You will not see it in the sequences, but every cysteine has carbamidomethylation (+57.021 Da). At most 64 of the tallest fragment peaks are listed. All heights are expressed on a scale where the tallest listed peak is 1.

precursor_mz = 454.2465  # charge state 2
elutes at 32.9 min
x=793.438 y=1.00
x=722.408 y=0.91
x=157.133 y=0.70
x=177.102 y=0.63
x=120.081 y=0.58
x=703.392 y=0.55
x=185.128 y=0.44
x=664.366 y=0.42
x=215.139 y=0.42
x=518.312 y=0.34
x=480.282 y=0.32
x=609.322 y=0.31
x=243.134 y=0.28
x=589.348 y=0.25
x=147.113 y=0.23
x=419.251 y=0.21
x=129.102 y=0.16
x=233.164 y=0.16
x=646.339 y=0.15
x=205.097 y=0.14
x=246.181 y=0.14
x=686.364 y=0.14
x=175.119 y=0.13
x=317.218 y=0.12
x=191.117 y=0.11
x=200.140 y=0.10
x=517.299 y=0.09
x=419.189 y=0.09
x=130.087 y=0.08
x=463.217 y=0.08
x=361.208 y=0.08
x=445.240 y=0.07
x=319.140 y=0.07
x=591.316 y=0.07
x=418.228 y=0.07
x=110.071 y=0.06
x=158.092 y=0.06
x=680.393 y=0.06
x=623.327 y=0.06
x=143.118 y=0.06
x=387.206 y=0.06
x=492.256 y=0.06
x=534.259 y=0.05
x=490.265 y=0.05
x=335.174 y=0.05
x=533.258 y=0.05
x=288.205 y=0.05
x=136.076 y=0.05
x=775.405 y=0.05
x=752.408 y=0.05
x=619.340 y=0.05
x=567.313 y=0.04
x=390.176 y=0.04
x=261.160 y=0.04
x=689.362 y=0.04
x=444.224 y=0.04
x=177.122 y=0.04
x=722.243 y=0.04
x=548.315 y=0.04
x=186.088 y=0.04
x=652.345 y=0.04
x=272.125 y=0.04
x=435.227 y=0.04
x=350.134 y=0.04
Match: GFNAVMLR
Assignment confidence: near certain, 99%
Mods: none; Formula: C40H66N12O10S; Monoisotopic mass: 906.4746 Da; Precursor mass error: +4.3 ppm; Cleavages seen: 5 of 7; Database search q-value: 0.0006; Precursor neutral mass: 906.478 Da
Peak labels: 175.119: y1, 288.205: y2, 518.312: y4, 589.348: y5, 703.392: y6, 205.097: b2, 319.140: b3, 390.176: b4, 158.092: y1-17, 686.364: y6-17, 177.102: a2, 445.240: precursor-18^2, 120.081: imm. F
Probable co-eluting peptide: LALEYGIK (2+, m/z 453.77): 147.113: y1, 185.128: b2, 317.218: y3, 480.282: y4, 609.322: y5, 722.408: y6

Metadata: The biological source of the sample is Scophthalmus maximus. Sample conditions: material: liver lipid droplets; time: 48 hours post-injection; treatment: PBS injection (control). enzyme=trypsin. Measured on Q Exactive HF (HCD).